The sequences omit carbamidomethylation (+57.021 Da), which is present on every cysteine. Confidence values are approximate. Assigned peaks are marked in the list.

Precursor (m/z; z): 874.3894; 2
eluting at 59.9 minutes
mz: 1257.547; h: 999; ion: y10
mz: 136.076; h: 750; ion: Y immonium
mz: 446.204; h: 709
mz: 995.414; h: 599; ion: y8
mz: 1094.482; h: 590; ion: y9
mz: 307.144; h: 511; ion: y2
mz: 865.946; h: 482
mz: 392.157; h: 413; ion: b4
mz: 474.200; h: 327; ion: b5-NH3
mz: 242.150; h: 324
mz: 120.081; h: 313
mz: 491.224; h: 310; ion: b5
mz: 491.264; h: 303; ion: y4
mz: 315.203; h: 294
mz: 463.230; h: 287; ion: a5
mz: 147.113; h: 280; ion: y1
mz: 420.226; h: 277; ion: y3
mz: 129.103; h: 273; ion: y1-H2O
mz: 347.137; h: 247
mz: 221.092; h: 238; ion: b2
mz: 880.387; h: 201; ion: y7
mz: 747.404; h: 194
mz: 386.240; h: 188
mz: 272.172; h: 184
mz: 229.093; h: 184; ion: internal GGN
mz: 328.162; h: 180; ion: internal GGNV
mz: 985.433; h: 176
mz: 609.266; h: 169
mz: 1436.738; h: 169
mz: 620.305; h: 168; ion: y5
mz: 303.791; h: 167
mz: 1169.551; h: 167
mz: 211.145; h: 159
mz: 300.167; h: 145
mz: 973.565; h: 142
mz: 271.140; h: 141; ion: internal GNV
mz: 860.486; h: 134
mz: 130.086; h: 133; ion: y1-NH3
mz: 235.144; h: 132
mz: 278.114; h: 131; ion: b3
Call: YGGNVYVDEMEALCK 99%
Mods: only the fixed ones
Theoretical neutral mass: 1746.7593 Da
Error: +2.8 ppm
Backbone bonds with an ion: 12 of 14
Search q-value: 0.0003
Measured neutral mass: 1746.764 Da
Cleavage: one end was not made by the enzyme
Order taken from the database: Y1-G2, E9-M10

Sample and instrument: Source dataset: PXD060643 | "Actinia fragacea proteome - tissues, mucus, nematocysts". The sample was obtained from Actinia fragacea. Sample conditions: extract: SDT buffer protein extract, trypsin digest. The peptides result from digestion with trypsin. Which instrument and fragmentation? Q Exactive HF and HCD.